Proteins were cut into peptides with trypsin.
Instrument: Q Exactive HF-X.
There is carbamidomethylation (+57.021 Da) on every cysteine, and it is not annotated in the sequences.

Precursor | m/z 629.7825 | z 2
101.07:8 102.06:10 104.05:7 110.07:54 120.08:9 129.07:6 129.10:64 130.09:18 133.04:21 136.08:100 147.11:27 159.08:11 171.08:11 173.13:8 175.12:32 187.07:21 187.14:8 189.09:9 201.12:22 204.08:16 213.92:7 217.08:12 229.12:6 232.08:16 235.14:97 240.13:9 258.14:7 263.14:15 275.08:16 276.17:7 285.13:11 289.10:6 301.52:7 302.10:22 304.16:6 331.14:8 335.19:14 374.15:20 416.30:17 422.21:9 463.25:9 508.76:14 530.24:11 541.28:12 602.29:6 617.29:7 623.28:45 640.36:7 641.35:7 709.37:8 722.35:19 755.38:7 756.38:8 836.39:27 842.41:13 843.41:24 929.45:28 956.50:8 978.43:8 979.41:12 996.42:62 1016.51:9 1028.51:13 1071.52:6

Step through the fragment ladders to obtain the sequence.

Precursor m/z = 629.7825, charge = 2+, neutral mass = 1257.550 Da.

Beginning at water plus a proton (19.018), read the y ions from the C-terminus:
y1 147.11: +128.09 = K
y3 335.19: +188.08 = a gap, perhaps G + M, or S + T
y4 463.25: +128.06 = Q
y5 623.28: +160.03 = C(+57.02)
y6 722.35: +99.07 = V
y7 836.39: +114.04 = N
y8 996.42: +160.03 = C(+57.02)
From the final y ion to the whole peptide (MH+): 262.14 = a gap, perhaps V + Y

Putting the steps together: <gap 262.14>CNVCQ<gap 188.08>K. This is not a full sequence.

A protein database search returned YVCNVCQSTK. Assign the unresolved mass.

YV accounts for the 262.14 gap (calc. 262.132).
ST accounts for the 188.08 gap (calc. 188.080).
Peptide mass: 1257.548 Da (calculated).

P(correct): 99%
Fragment matches: {"Imm-Q": 101.07, "y1-H2O+": 129.10, "y1-NH3+": 130.09, "Imm-C(cam)": 133.04, "Imm-Y": 136.08, "y1+": 147.11, "a2+": 235.14, "b2+": 263.14, "y3+": 335.19, "int(VCN)": 374.15, "y4+": 463.25, "y5+": 623.28, "y6+": 722.35, "y7+": 836.39, "y8+": 996.42}
Further peaks fit a co-eluting peptide: DADLSDVHQTR, 2+, precursor 628.80. Ions: y1+ 175.12, b2+ 187.07, y2+ 276.17, b3+ 302.10, y4+ 541.28, y5+ 640.36, y6+ 755.38, y7+ 842.41